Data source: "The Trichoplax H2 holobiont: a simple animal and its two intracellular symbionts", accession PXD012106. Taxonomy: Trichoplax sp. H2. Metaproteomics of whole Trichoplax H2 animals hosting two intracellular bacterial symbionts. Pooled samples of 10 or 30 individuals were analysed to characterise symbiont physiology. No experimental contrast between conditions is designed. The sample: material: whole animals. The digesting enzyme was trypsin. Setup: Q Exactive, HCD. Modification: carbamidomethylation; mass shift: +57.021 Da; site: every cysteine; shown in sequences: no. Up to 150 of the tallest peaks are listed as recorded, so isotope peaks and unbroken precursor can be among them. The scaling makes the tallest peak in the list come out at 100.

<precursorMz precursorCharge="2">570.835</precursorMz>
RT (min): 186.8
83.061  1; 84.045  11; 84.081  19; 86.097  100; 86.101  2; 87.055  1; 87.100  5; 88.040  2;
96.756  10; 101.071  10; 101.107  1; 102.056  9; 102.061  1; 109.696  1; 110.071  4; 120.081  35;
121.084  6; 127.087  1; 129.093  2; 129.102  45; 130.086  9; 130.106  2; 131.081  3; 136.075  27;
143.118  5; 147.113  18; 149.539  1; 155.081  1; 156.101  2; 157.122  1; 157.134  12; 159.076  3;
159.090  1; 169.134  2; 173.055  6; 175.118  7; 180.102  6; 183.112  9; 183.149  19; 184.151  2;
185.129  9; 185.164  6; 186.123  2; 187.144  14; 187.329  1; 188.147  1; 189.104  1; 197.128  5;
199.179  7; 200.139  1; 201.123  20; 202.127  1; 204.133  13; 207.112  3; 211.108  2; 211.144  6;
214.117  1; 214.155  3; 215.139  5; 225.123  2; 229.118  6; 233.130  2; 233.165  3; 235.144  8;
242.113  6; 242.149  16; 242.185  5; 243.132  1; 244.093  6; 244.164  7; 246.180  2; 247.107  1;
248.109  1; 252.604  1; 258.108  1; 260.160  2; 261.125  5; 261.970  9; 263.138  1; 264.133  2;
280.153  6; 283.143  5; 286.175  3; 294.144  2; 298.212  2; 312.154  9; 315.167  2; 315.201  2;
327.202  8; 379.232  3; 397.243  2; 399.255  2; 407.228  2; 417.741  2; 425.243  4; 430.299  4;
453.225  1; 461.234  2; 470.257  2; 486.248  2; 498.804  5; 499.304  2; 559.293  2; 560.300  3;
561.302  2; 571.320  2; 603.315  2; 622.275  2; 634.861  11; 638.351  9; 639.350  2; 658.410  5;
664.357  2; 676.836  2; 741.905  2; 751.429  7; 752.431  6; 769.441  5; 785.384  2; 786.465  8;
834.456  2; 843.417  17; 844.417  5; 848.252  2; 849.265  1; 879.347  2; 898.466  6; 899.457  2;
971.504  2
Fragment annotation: 147.113 (y1) | 204.133 (y2) | 430.299 (y4) | 658.410 (y6) | 786.465 (y7) | 498.804 (y9^2+) | 242.113 (b3) | 129.102 (y1-H2O) | 130.086 (y1-NH3) | 186.123 (y2-H2O) | 769.441 (y7-NH3) | 214.117 (a3) | 470.257 (internal IQVE) | 84.045 (immonium E-H2O) | 84.081 (immonium K-NH3) | 86.097 (immonium L/I) | 101.071 (immonium Q) | 101.107 (immonium K) | 102.056 (immonium E) | 87.100 (immonium L/I 13C) | 130.106 (y1-H2O 13C) | 499.304 (y9^2+ 13C)
Likeliest peptide: SGPIQVELIGK
How sure: high, 99%
Elemental formula: C51H89N13O16
Share of listed intensity explained: 36%
Bonds covered: 7 of 10
From protein: Dynein heavy chain, cytosolic (TRIADDRAFT_24890, B3RXD8)
Position in protein: 2000-2010
Precursor neutral mass: 1139.655 Da
Likely interfering peptide: AGIM(ox)LSGTFVK [z=2] - 242.149 (b3) | 246.180 (y2) | 638.351 (y6) | 751.429 (y7) | 898.466 (y8)